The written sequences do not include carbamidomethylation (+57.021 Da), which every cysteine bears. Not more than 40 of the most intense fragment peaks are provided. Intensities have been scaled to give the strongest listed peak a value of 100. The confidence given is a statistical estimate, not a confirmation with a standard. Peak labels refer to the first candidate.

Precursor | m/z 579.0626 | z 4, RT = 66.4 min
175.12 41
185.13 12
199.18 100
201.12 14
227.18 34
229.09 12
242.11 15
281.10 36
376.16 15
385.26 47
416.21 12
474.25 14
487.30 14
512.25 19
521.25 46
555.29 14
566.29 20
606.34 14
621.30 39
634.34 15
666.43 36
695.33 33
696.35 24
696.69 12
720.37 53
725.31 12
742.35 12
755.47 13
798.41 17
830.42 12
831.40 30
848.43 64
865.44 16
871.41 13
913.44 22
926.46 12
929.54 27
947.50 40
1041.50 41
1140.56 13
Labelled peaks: 621.30 y5 | 720.37 y6 | 848.43 y7 | 947.50 y8 | 474.25 y8²⁺ | 227.18 b2 | 634.34 b11²⁺ | 830.42 y7-H2O | 831.40 y7-NH3 | 416.21 y7-NH3²⁺ | 199.18 a2 | 185.13 int. LA
Likeliest peptide: LLQDVRQDLADVVQVCEGKK - 90%
Error: +2.4 ppm | Explained intensity: 41% | Backbone bonds with an ion: 6 of 19 | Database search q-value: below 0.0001 | Order not shown by the fragments: Q3-D11, C16-K20

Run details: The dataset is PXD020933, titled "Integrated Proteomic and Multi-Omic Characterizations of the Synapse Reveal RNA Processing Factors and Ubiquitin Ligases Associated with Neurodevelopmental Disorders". Species in the dataset: Homo sapiens and Mus musculus. Sample conditions: strain: hiPSC-derived induced neurons; material: induced neurons; time: 3 weeks; extract: postsynaptic density fraction. The sample was digested using trypsin. Acquisition details: instrument Q Exactive, fragmentation HCD.